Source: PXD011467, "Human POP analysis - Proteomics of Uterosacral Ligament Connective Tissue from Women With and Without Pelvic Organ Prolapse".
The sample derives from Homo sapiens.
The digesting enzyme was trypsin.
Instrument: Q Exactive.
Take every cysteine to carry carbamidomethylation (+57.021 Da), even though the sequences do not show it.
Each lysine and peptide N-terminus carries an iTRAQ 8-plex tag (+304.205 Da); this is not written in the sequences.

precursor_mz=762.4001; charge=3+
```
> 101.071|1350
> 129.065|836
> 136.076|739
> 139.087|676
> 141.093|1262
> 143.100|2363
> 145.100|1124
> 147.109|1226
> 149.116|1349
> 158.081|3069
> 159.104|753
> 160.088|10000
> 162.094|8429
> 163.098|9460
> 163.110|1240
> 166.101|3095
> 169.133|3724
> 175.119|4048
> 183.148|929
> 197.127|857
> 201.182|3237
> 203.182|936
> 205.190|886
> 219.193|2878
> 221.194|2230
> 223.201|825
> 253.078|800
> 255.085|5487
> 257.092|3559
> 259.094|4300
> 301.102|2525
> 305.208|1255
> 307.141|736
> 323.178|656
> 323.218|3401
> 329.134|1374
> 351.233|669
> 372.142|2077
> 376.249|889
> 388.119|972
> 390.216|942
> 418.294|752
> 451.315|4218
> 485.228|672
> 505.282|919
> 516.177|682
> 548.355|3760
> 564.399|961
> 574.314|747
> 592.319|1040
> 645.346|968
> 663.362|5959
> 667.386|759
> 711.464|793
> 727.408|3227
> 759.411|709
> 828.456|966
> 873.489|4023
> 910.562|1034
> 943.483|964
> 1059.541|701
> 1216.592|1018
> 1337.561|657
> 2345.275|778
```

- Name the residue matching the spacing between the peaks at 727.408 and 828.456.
  The distance between the peaks is 101.048, which fits the residue mass of threonine (T), 101.048.

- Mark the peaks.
  y1 at 175.12, b1 at 376.25, b3-H2O at 574.31, b3 at 592.32, b4-H2O at 645.35, b4 at 663.36, y6 at 727.41, y7 at 828.46, b6 at 873.49, y8 at 943.48, y11 at 1216.59

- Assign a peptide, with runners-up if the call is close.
  AESAPLPVSADDTPEVLNR
ID confidence: confident
Alternative assignments: n/a

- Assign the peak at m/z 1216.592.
  The peak at m/z 1216.592 comes from y11, that is, the last 11 residues (SADDTPEVLNR), charge 1+.

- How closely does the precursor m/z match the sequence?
  The m/z calculates to 762.4024, so the error is -3.0 ppm.